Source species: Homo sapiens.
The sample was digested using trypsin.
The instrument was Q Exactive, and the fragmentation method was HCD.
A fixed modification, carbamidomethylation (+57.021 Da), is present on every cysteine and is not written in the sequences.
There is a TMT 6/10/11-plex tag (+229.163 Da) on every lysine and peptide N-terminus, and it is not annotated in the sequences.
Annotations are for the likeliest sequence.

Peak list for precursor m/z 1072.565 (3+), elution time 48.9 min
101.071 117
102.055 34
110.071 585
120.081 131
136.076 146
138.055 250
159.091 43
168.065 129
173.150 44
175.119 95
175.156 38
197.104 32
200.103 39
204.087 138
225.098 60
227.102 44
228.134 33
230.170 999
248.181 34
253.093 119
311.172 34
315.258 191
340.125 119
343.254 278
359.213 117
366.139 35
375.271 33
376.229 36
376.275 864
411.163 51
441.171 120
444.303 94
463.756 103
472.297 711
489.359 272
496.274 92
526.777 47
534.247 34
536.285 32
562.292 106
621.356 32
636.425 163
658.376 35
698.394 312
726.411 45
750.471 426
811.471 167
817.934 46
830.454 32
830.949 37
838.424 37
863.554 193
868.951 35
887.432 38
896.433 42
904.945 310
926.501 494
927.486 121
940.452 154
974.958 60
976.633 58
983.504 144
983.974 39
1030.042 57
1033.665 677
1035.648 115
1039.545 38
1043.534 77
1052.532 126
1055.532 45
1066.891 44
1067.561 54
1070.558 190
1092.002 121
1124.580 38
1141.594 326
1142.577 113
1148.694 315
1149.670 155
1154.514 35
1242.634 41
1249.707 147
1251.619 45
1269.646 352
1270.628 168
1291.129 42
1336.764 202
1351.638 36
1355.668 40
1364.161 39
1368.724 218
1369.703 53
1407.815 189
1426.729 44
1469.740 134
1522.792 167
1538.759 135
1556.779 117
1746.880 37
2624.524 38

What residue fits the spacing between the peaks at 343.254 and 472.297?
The peaks are 129.043 apart, matching glutamate (E) with residue mass 129.043.

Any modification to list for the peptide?
Yep: deamidation on N19.

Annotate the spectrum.
376.275 [y1 +K], 489.359 [y2 +I], 636.425 [y3 +F], 750.471 [y4 +N], 863.554 [y5 +I], 976.633 [y6 +L], 1033.665 [y7 +G], 1148.694 [y8 +N(deam)], 1336.764 [y10 +ST], 1407.815 [y11 +A], 830.454 [y13++ +HD], 343.254 [b1 +I], 472.297 [b2 +E], 698.394 [b4 +PE], 811.471 [b5 +L], 926.501 [b6 +D], 1070.558 [b8 +GS], 1141.594 [b9 +A], 1269.646 [b10 +Q], 1368.724 [b11 +V], 1469.740 [b12 +T], 1556.779 [b13 +S], 904.945 [b15++ +HD], 940.452 [b16++ +A], 983.974 [b17++ +S], 1092.002 [b19++ +TN(deam)], 1364.161 [b24++], 1052.532 [b8-H2O], 1251.619 [b10-H2O], 1538.759 [b13-H2O], 838.424 [b14-H2O++], 896.433 [b15-NH3++], 974.958 [b17-H2O++], 1355.668 [b24-NH3++], 315.258 [a1], 444.303 [a2], 1066.891 [precursor-NH3+++], 197.104 [internal SH-CO], 200.103 [internal AQ], 225.098 [internal SH], 227.102 [internal EP], 228.134 [internal QV], 253.093 [internal HD], 340.125 [internal SHD], 411.163 [internal SHDA], 441.171 [internal TSHD], 101.071 [Imm-Q], 102.055 [Imm-E], 110.071 [Imm-H], 120.081 [Imm-F], 230.170 [cleaved tag], 830.949 [y13++ M+1]

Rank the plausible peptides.
IEPELDGSAQVTSHDASTN(deam)GLINFIK
ID confidence: 99%

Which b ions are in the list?
b1, b2, b4, b5, b6, b8, b9, b10, b11, b12, b13, b15, b16, b17, b19 and b24.

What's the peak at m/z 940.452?
The ion b16++ accounts for m/z 940.452: the first 16 residues (IEPELDGSAQVTSHDA), charge 2+.